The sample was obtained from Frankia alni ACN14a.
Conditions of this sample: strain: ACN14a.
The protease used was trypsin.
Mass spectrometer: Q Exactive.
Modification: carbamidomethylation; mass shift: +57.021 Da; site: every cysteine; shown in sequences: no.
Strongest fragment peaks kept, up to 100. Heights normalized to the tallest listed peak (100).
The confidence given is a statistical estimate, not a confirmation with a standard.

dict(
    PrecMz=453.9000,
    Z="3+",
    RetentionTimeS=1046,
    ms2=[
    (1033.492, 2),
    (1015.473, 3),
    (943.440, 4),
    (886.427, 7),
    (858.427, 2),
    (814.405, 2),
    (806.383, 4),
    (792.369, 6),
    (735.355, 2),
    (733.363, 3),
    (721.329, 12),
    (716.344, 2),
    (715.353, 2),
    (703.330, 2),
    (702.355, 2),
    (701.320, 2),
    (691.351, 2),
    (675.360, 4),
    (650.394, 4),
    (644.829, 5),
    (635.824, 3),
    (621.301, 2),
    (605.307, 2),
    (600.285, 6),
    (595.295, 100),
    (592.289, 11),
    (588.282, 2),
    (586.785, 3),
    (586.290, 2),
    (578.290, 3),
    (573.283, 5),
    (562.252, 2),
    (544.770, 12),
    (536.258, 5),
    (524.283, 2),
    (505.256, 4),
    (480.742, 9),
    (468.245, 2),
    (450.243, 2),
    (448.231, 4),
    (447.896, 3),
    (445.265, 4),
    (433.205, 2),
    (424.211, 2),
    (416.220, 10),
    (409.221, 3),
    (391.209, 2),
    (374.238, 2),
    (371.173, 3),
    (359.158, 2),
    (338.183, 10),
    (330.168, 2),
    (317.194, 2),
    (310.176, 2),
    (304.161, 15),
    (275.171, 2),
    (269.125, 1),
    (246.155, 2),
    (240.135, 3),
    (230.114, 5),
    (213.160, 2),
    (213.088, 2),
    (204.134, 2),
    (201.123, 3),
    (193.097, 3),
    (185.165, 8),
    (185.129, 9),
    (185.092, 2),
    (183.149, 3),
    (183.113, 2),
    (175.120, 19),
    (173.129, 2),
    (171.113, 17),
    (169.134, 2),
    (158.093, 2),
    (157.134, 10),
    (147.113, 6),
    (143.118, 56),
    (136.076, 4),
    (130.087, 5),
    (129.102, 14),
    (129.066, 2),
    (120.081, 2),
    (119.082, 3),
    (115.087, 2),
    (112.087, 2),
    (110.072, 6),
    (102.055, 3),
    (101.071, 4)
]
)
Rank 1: AVTQEIREEER
ID confidence: firm, 99%
Calculated mass: 1358.6790 Da
Error: -0.6 ppm
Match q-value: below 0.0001
Source protein: Ribonuclease J (rnj, Q0RDU7)
Species: Frankia alni
Order not shown by the fragments: I6-R7
Peaks accounted for:
595.295: y9^2
143.118: a2
175.120: y1
171.113: b2
304.161: y2
544.770: y8^2
416.220: y6^2
480.742: y7^2
536.258: y8-NH3^2
230.114: internal-TQ
644.829: y10^2
101.071: imm Q
635.824: y10-H2O^2
586.785: y9-NH3^2
447.896: precursor-H2O^3
201.123: internal-VT
102.055: imm E
586.290: y9-H2O^2
433.205: y3
701.320: y5-NH3
173.129: internal-VT-CO
183.113: internal-VT-H2O
562.252: y4
814.405: y6-NH3
112.087: imm R-NH3
158.093: y1-NH3
359.158: internal-TQE
Likely co-fragmented peptide: LAESGMAAR (2+, m/z 453.23): b2 185.129, y2 246.155, y3 317.194, y4 448.231, y5 505.256, y6 592.289, y7 721.329, y8 792.369